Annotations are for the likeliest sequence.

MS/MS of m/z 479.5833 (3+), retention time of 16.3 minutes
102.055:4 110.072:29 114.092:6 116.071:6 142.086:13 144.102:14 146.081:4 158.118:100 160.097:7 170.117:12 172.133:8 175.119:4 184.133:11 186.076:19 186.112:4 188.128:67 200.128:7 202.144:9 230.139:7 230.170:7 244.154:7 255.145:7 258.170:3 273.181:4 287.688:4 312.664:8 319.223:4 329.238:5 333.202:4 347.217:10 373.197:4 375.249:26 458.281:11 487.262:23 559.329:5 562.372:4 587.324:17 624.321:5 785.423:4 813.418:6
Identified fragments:
y1 +R 175.12
y5 487.26
y6 +H 624.32
y6++ 312.66
b1 +[TMT6plex]-V 329.24
b2 +E 458.28
b3 +E 587.32
b5 +PE 813.42
y2-NH3 255.15
a3 559.33
a5 785.42
Imm-E 102.06
Imm-H 110.07
whole tag 230.17
First choice: [TMT6plex]-VEEPEHGASPR - 0.99
PTMs: a TMT 6/10/11-plex tag on the N-terminus
Precursor error: +1.5 ppm
Cleavages seen: 6 of 10
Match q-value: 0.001
Protein's organism: Mus musculus
Observed mass: 1435.728 Da
Order not shown by the fragments: P4-E5, G7-P10

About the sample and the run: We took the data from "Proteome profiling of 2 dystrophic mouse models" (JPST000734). Material from Mus musculus was analysed. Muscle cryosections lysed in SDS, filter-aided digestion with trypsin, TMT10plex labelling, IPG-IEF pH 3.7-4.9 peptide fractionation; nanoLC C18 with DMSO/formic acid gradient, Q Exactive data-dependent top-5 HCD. Experimental condition: strain: C57BL/6 background; material: tibialis anterior muscle; health: mixed: healthy and Duchenne muscular dystrophy models; multiplexed genotypes: wild type, mdx, mdx52 (3 mice each); fraction: IEF fraction 64. Protease used: trypsin. Acquisition: HCD on Q Exactive.